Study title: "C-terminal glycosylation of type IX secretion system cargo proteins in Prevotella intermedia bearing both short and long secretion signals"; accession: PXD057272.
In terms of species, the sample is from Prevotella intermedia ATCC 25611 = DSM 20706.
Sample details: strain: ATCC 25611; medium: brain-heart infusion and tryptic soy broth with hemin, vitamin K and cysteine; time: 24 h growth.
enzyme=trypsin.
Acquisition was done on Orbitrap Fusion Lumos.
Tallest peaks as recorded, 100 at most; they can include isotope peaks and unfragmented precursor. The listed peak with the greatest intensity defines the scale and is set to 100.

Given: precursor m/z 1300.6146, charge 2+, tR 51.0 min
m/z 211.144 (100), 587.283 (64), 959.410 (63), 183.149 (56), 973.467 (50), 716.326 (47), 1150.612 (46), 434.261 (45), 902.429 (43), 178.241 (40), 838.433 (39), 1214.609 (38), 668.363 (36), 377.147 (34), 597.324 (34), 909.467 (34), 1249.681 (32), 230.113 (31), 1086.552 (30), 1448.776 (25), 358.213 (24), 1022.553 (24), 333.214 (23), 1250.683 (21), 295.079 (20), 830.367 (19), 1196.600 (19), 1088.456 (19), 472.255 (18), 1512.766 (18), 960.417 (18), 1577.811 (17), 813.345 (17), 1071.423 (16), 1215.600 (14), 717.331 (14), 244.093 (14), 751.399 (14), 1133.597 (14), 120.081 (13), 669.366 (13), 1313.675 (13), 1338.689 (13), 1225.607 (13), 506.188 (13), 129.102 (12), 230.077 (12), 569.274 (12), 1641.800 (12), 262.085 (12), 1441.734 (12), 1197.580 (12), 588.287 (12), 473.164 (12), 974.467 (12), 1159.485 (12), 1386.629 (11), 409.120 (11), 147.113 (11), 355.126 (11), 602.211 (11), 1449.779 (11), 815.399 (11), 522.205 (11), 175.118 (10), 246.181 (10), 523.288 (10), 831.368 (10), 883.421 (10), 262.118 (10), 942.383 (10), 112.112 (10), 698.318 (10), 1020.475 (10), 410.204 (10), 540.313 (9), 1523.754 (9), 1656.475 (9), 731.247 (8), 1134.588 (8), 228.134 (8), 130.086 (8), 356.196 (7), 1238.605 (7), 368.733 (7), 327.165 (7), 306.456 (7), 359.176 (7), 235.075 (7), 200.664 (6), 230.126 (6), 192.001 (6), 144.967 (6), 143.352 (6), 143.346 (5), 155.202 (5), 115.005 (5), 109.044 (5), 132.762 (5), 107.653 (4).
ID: [+26.0157]-LAFNDENEEAQVQLASM[+15.9949]AYTSVK 90%
Mass error: +1.3 ppm
Intensity explained: 78%
Bonds covered: 21 of 22
Order taken from the database: L1-A2
Peak labels:
- 112.112: a1
- 120.081: imm F
- 129.102: y1-H2O
- 130.086: y1-NH3
- 147.113: y1
- 183.149: a2
- 211.144: b2
- 228.134: QV internal
- 230.077: ND internal
- 235.075: SM[+15.9949] internal
- 244.093: EN internal
- 246.181: y2
- 262.118: FN internal
- 333.214: y3
- 358.213: b3
- 377.147: FND internal
- 434.261: y4
- 472.255: b4
- 473.164: NDEN internal
- 506.188: FNDE internal
- 569.274: b5-H2O
- 587.283: b5
- 588.287: b5 iso1
- 597.324: y5
- 668.363: y6
- 669.366: y6 iso1
- 698.318: b6-H2O
- 716.326: b6
- 717.331: b6 iso1
- 751.399: y7-CH4SO
- 813.345: b7-NH3
- 815.399: y7
- 830.367: b7
- 831.368: b7 iso1
- 838.433: y8-CH4SO
- 902.429: y8
- 909.467: y9-CH4SO
- 942.383: b8-NH3
- 959.410: b8
- 960.417: b8 iso1
- 973.467: y9
- 974.467: y9 iso1
- 1022.553: y10-CH4SO
- 1071.423: b9-NH3
- 1086.552: y10
- 1088.456: b9
- 1150.612: y11-CH4SO
- 1159.485: b10
- 1196.600: y11-H2O
- 1197.580: y11-NH3
- 1214.609: y11
- 1249.681: y12-CH4SO
- 1250.683: y12-CH4SO iso1
- 1313.675: y12
- 1386.629: b12
- 1441.734: y13
- 1448.776: y14-CH4SO
- 1449.779: y14-CH4SO iso1
- 1512.766: y14
- 1577.811: y15-CH4SO
- 1641.800: y15